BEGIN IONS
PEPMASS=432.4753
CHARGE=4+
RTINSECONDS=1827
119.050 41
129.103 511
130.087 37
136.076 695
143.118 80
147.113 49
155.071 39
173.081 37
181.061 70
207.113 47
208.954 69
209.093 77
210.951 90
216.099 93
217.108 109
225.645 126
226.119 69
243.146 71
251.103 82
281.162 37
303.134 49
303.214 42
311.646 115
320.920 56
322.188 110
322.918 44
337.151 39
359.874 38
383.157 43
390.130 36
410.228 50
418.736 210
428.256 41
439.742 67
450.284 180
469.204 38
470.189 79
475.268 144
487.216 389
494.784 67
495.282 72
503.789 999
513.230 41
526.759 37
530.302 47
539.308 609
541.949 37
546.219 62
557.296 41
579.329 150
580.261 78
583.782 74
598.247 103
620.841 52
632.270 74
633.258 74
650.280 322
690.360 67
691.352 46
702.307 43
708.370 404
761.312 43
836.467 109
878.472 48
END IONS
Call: NKEDYAGLKEEFRK
Chance of being right: 99%
Other candidates: none close
Modified residues: none
Elemental formula: C76H119N21O25
Calculated mass: 1725.8686 Da
Error: +2.0 ppm
Matched intensity: 72%
Backbone bonds with an ion: 10 of 13
From protein: Glutathione S-transferase omega-1 (GSTO1, P78417)
Position in protein: 135-148
Species: Homo sapiens
Residues the ladder does not order: N1-K2, E3-D4, G7-L8
What each peak is: 503.789 -> y8 2+, 136.076 -> Y immonium, 539.308 -> y9 2+, 129.103 -> y1-H2O, 708.370 -> y5, 487.216 -> b4, 650.280 -> b5, 418.736 -> y6 2+, 450.284 -> y3, 579.329 -> y4, 225.645 -> y3 2+, 836.467 -> y6, 470.189 -> b4-NH3, 633.258 -> b5-NH3, 632.270 -> b5-H2O, 495.282 -> y8-H2O 2+ M+1, 243.146 -> b2, 226.119 -> b2-NH3, 494.784 -> y8-H2O 2+, 690.360 -> y5-H2O, 620.841 -> y10 2+, 410.228 -> y6-NH3 2+, 147.113 -> y1, 530.302 -> y9-H2O 2+, 761.312 -> b7-NH3, 303.214 -> y2, 469.204 -> b4-H2O, 359.874 -> y9 3+, 281.162 -> y4-H2O 2+, 130.087 -> y1-NH3

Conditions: This sample is of Homo sapiens origin. The experiment used HCD for fragmentation.